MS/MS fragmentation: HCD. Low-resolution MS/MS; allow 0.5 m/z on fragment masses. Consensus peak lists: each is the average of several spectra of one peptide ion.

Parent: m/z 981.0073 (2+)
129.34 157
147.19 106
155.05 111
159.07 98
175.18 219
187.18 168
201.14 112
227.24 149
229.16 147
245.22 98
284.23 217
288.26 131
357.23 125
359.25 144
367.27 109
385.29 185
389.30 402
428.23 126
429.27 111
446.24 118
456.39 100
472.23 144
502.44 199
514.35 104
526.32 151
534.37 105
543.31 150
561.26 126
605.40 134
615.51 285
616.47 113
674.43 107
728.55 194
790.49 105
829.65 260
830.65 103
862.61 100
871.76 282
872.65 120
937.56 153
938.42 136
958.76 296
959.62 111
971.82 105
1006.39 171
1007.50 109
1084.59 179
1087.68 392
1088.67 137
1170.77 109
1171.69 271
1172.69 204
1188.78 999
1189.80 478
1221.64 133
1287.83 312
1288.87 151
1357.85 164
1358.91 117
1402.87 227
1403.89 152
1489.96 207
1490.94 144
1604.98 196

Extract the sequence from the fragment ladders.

The 2+ precursor ion, m/z 981.0073, has neutral mass 1960.000 Da.

The y-ion series, read from the C-terminus, with a start of 19.018 (water plus a proton):
y1 175.18: +156.16 = R
y2 288.26: +113.08 = L/I
y3 389.30: +101.04 = T
y4 502.44: +113.14 = L/I
y5 615.51: +113.07 = L/I
y6 728.55: +113.04 = L/I
y7 829.65: +101.10 = T
y8 958.76: +129.11 = E
y9 1087.68: +128.92 = E
y10 1188.78: +101.10 = T
y11 1287.83: +99.05 = V
y12 1402.87: +115.04 = D
y13 1489.96: +87.09 = S
y14 1604.98: +115.02 = D
Intact peptide (MH+) less the final y ion: 356.03 = a gap of unknown composition

b series, N-terminal end first, starting from the mass of a proton (1.007):
b2 229.16: +228.15 = a gap that may be D + L/I, or E + V, or M + P, or N + N (this step gives no order)
b3 357.23: +128.07 = K/Q
b4 472.23: +115.00 = D
b6 674.43: +202.20 = a gap that may be A + M, or C + V, or D + S, or T + T (this step gives no order)

These singly charged ions give only part of the sequence: [228.15](K/Q)DSDVTEETLLLTLR. L stands for leucine or isoleucine, which have the same mass.

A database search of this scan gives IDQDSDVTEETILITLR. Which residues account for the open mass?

ID accounts for the 228.15 gap (calc. 228.111).
Total: 1960.000 Da calculated, 1960.000 Da from the precursor.

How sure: very high
Fragment ions: 1188.78 is y10, 1189.80 is y10 M+1, 389.30 is y3, 1087.68 is y9, 1287.83 is y11, 958.76 is y8, 615.51 is y5, 829.65 is y7, 1402.87 is y12, 175.18 is y1, 1489.96 is y13, 502.44 is y4, 1604.98 is y14, 728.55 is y6, 1403.89 is y12 M+1, 1288.87 is y11 M+1, 229.16 is b2, 472.23 is b4, 1490.94 is y13 M+1, 1088.67 is y9 M+1, 288.26 is y2, 357.23 is b3, 616.47 is y5 M+1, 201.14 is a2, 959.62 is y8 M+1, 1170.77 is y10-H2O, 674.43 is b6, 830.65 is y7 M+1